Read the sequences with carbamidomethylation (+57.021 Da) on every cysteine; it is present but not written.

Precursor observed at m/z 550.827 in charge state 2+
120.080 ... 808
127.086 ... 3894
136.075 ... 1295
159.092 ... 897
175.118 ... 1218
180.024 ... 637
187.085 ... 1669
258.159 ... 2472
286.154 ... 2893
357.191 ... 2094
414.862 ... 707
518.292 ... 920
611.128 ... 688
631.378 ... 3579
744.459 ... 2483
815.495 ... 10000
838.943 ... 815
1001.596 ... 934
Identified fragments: 175.118 = y1, 518.292 = y4, 631.378 = y5, 744.459 = y6, 815.495 = y7, 286.154 = b2, 357.191 = b3, 258.159 = a2, 159.092 = imm(W)
Candidate peptides:
- VWAIILTER (firm)
Monoisotopic mass: 1099.6390 Da
Share of listed intensity explained: 70%
Bonds covered: 5 of 8
Protein: N-terminal acetyltransferase B complex subunit NAA25 homolog (cra-1, Q21986)
Protein positions: 406-414
Precursor neutral mass: 1099.639 Da

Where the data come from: Sample: Caenorhabditis elegans. Sample details: material: embryos; treatment: heat stress (26 °C); extract: GFP-Trap immunoprecipitation. Proteins were proteolysed with trypsin. The instrument was Orbitrap Exploris 480, and the fragmentation method was HCD.